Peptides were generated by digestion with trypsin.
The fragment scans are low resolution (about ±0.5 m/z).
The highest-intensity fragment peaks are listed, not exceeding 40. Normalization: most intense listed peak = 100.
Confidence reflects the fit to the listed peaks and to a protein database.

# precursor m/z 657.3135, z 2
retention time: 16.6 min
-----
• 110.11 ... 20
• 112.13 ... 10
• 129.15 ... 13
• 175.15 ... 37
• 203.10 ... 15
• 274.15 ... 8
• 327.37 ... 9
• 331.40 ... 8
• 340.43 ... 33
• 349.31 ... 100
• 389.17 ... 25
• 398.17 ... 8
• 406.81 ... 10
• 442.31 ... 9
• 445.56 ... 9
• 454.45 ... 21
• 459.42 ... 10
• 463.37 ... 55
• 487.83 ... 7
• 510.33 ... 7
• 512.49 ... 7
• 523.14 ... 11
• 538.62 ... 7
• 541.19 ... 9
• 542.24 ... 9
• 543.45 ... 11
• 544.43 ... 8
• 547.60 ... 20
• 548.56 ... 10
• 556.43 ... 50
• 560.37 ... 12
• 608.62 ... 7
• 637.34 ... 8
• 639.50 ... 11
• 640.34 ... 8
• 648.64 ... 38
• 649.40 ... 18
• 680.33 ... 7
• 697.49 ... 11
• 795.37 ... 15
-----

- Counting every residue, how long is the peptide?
  12 residues.

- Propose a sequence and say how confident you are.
  SDADIDHTAGRR 99%

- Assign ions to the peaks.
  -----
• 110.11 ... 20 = immonium H
• 112.13 ... 10 = n/a
• 129.15 ... 13 = n/a
• 175.15 ... 37 = y1 or a2
• 203.10 ... 15 = b2
• 274.15 ... 8 = b3
• 327.37 ... 9 = n/a
• 331.40 ... 8 = y2
• 340.43 ... 33 = y6-H2O++
• 349.31 ... 100 = y6++
• 389.17 ... 25 = b4
• 398.17 ... 8 = n/a
• 406.81 ... 10 = y7++
• 442.31 ... 9 = y4-NH3
• 445.56 ... 9 = n/a
• 454.45 ... 21 = n/a
• 459.42 ... 10 = y4
• 463.37 ... 55 = y8++
• 487.83 ... 7 = n/a
• 510.33 ... 7 = n/a
• 512.49 ... 7 = n/a
• 523.14 ... 11 = n/a
• 538.62 ... 7 = n/a
• 541.19 ... 9 = n/a
• 542.24 ... 9 = n/a
• 543.45 ... 11 = n/a
• 544.43 ... 8 = n/a
• 547.60 ... 20 = n/a
• 548.56 ... 10 = n/a
• 556.43 ... 50 = y10++
• 560.37 ... 12 = y5
• 608.62 ... 7 = n/a
• 637.34 ... 8 = n/a
• 639.50 ... 11 = n/a
• 640.34 ... 8 = n/a
• 648.64 ... 38 = p-H2O++
• 649.40 ... 18 = n/a
• 680.33 ... 7 = y6-NH3
• 697.49 ... 11 = y6
• 795.37 ... 15 = n/a
-----

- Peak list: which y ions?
  y2, y4, y5, y6, y7, y8 and y10.

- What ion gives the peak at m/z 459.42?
  Peak m/z 459.42 -> y4: the last 4 residues (AGRR), charge 1+.

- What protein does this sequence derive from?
  DnaJ homolog subfamily C member 15 (Dnajc15, Q78YY6), residues 26 to 37.

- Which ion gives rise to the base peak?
  m/z 349.31: y6++, the last 6 residues (HTAGRR), charge 2+.